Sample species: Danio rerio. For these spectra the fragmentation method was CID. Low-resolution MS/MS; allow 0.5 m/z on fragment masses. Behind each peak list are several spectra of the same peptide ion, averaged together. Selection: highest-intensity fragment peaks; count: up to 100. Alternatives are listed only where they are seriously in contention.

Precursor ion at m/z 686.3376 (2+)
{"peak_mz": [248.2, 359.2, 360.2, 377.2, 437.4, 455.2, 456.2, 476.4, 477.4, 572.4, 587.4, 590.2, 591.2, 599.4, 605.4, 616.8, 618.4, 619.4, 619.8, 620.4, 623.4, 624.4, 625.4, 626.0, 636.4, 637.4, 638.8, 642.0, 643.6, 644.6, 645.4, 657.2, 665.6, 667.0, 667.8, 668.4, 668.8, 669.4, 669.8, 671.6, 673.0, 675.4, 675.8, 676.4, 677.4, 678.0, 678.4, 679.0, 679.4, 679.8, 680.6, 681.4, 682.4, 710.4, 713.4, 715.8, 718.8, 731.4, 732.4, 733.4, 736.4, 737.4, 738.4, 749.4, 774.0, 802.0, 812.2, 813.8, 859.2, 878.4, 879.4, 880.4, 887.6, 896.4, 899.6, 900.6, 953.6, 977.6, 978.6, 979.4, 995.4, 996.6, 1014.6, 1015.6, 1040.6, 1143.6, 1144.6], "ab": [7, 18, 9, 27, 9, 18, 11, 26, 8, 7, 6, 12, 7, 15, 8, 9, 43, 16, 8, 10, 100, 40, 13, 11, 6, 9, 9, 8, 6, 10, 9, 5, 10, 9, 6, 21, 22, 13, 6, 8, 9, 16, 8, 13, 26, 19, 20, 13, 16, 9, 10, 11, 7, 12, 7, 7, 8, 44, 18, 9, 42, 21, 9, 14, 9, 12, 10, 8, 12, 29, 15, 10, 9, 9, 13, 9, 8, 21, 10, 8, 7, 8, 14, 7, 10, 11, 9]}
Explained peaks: 248.2 y2 +TK, 377.2 y3 +E, 476.4 y4 +V, 623.4 y5 +F, 736.4 y6 +I, 899.6 y7 +Y, 1014.6 y8 +D, 1143.6 y9 +E, 572.4 y9²⁺, 636.4 b5, 749.4 b6 +I, 896.4 b7 +F, 995.4 b8 +V, 359.2 y3-H2O, 605.4 y5-H2O, 996.6 y8-H2O, 455.2 b4-H2O, 731.4 b6-H2O, 878.4 b7-H2O, 977.6 b8-H2O, 677.4 parent-H2O²⁺, 477.4 y4 M+1, 624.4 y5 M+1, 732.4 b6-H2O M+1, 737.4 y6 M+1, 879.4 b7-H2O M+1, 900.6 y7 M+1, 978.6 b8-H2O M+1, 1015.6 y8 M+1, 1144.6 y9 M+1
Proposed peptide: EVEDYIFVETK 99%
Mods: none; Calculated monoisotopic mass: 1370.6606 Da; Share of listed intensity explained: 48%; Backbone bonds with an ion: 8 of 10; Residues whose order the peaks leave open: E1-V2, T10-K11